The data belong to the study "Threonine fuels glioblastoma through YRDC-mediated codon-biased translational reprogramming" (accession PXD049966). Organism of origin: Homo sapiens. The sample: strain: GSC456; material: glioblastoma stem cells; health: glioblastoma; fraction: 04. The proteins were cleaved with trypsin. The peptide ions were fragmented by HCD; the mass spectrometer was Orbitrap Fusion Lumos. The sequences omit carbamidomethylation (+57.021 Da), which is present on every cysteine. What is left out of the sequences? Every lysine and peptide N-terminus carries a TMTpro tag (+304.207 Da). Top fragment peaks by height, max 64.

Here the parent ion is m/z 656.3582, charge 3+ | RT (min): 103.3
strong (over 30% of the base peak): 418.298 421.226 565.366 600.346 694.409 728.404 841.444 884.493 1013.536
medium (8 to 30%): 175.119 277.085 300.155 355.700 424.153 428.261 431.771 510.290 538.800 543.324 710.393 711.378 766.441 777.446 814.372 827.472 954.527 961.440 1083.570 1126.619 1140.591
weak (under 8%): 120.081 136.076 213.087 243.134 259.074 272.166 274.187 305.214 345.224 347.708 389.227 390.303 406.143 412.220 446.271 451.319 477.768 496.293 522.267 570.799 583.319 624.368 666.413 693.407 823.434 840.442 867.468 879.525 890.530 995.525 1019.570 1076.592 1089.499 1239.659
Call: IFEM[Oxidation]LEGVQGPTAVR
Confidence: almost certain, 99%
Mods: oxidation on M4 | Calculated monoisotopic mass: 1966.0518 Da | Backbone bonds with an ion: 14 of 14 | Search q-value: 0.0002 | Measured neutral mass: 1966.053 Da | Residues whose order the peaks leave open: none
Marked peaks:
175.119	y1
274.187	y2
345.224	y3
446.271	y4
543.324	y5
272.166	y5(2+)
600.346	y6
728.404	y7
827.472	y8
884.493	y9
1013.536	y10
1126.619	y11
418.298	b1
565.366	b2
694.409	b3
841.444	b4
954.527	b5
1083.570	b6
1140.591	b7
1239.659	b8
428.261	y4-H2O
583.319	y6-NH3
710.393	y7-H2O
711.378	y7-NH3
355.700	y7-H2O(2+)
867.468	y9-NH3
995.525	y10-H2O
777.446	b4-CH4SO
823.434	b4-H2O
890.530	b5-CH4SO
1019.570	b6-CH4SO
1076.592	b7-CH4SO
390.303	a1
666.413	a3
243.134	LE internal
259.074	EM[Oxidation]-H2O internal
277.085	EM[Oxidation] internal
300.155	LEG internal
406.143	FEM[Oxidation]-H2O internal
424.153	FEM[Oxidation] internal
120.081	imm. F
305.214	whole tag